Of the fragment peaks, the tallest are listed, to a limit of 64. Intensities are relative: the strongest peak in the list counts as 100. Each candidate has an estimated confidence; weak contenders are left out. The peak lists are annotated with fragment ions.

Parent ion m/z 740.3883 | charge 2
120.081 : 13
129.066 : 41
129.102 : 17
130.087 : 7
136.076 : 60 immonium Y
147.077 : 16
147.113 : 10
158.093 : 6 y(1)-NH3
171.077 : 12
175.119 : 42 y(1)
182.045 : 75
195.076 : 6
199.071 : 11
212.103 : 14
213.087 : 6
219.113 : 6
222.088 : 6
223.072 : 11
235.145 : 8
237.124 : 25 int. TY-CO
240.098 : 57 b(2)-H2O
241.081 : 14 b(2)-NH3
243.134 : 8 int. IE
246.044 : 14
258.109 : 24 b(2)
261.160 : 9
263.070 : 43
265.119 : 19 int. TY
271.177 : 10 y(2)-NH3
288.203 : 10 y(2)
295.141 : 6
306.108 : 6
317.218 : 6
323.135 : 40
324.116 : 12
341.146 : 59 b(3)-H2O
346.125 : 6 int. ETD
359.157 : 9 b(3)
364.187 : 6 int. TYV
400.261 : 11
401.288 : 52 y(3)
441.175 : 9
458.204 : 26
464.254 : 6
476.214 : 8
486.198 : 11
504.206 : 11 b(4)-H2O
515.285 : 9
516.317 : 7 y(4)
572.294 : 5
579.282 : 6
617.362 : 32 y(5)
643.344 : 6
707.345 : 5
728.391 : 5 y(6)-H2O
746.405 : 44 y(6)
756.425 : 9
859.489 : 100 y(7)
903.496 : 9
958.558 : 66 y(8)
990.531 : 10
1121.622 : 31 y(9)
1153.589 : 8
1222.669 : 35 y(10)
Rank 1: EQTYVIETDIIR
Match probability: 0.99
PTMs: none
Molecular formula: C65H106N16O23
Explained intensity: 58%
Backbone bonds with an ion: 10 of 11
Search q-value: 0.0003
Neutral mass: 1478.762 Da

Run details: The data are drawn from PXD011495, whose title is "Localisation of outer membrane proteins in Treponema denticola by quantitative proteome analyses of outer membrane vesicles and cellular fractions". Sampled organism(s): Treponema denticola ATCC 35405. Experimental condition: strain: ATCC 35405. Proteolytic enzyme: trypsin. The fragmentation method was HCD, and the measurements were made on Q Exactive.